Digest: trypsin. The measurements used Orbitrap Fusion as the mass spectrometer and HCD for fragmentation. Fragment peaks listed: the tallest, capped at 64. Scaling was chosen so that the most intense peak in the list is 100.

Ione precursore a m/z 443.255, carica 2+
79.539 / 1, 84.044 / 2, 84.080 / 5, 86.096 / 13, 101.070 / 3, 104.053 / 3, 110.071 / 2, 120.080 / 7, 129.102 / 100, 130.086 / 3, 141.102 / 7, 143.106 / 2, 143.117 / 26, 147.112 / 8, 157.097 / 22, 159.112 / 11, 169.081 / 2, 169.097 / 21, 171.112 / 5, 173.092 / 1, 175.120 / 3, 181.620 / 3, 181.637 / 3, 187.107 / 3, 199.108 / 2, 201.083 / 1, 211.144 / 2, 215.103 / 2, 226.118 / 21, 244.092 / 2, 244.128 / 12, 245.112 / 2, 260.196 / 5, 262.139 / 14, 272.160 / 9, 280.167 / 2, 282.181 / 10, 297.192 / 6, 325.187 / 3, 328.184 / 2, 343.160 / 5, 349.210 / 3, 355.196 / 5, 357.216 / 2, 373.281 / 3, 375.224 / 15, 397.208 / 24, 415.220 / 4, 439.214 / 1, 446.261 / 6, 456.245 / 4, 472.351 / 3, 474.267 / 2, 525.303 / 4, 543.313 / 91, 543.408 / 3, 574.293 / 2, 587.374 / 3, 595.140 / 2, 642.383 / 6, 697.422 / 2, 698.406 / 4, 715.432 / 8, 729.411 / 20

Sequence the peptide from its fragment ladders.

The precursor's neutral mass is 884.495 Da, given m/z 443.255 and charge 2+.

The y series is read from the C-terminus and starts from water plus a proton (19.018):
y1 147.112: +128.094 = K
y2 262.139: +115.027 = D
y3 375.224: +113.085 = L/I
y4 446.261: +71.037 = A
y5 543.313: +97.052 = P
y6 642.383: +99.070 = V
y7 729.411: +87.028 = S
Taking the last y ion from MH+ leaves 156.09 = a gap that may be R, or G + V (this step gives no order)

b series | from N-terminus | start H+ (1.007):
b? 157.097: +156.090 = a gap that may be R, or G + V (this step gives no order)
b? 244.128: +87.031 = S

These steps get as far as {156.090}SVPALDK, leaving the gaps open. I and L are not distinguished.

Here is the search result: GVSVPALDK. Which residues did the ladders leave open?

Gap 156.090 -> GV (156.090)
The peptide's calculated mass is 884.497 Da.

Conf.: 99%
Annotated peaks: 147.112 [y1]; 262.139 [y2]; 375.224 [y3]; 446.261 [y4]; 543.313 [y5]; 272.160 [y5 2+]; 642.383 [y6]; 729.411 [y7]; 157.097 [b2]; 244.128 [b3]; 130.086 [y1-NH3]; 245.112 [y2-NH3]; 357.216 [y3-H2O]; 525.303 [y5-H2O]; 226.118 [b3-H2O]; 325.187 [b4-H2O]; 129.102 [a2]; 141.102 [PA-CO internal]; 159.112 [VS-CO internal]; 169.097 [PA internal]; 187.107 [VS internal]; 282.181 [PAL internal]; 355.196 [SVPA internal]; 397.208 [PALD internal]; 84.080 [K-NH3 immonium]; 86.096 [L/I immonium]